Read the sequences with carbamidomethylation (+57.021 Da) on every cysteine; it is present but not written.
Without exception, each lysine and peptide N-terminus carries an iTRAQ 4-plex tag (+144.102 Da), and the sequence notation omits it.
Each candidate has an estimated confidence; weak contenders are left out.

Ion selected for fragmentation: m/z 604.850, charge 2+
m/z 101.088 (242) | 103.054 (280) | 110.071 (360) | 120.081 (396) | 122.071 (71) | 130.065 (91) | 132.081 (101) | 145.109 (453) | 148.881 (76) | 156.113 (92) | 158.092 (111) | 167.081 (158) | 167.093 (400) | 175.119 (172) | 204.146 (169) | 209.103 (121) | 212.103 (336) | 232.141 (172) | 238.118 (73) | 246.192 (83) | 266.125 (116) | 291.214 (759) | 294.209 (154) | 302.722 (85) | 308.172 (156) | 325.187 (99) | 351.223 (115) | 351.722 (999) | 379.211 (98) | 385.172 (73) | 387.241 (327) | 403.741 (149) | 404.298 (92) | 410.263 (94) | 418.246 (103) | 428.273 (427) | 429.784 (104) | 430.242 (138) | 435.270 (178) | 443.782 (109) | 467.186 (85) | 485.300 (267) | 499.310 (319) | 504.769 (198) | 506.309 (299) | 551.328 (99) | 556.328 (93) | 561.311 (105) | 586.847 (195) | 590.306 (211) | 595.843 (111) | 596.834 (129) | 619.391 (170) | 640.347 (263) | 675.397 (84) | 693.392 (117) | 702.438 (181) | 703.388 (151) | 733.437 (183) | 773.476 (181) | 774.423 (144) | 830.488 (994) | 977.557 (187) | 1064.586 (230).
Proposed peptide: SFPNLAFIR
Confidence in the match: 99%
Modified residues: only the fixed ones
Chemical formula: C55[13C]3H89N14[15N]O13
Theoretical neutral mass: 1207.6835 Da
Matched intensity: 34%
Protein: Prolargin (PRELP, P51888)
Residues: 264-272
Protein's organism: Homo sapiens
Precursor neutral mass: 1207.685 Da
Order not shown by the fragments: F7-I8
Fragment ions:
imm. F	120.08
cleaved tag	145.11
y1-NH3	158.09
y1	175.12
a1	204.15
b1	232.14
int. PNL	325.19
b2	379.21
y3-NH3	418.25
y3	435.27
y4	506.31
b4	590.31
precursor-H2O 2+	595.84
y5	619.39
a5	675.40
b5	703.39
y6	733.44
b6	774.42
y7	830.49
y8	977.56

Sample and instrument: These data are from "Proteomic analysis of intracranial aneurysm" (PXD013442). The sample comes from Homo sapiens. The sample: material: brain vessel tissue; groups in itraq mix: control and three intracranial aneurysm subgroups (pooled). Enzymatic digestion was performed using trypsin. Which instrument and fragmentation? LTQ Orbitrap and HCD.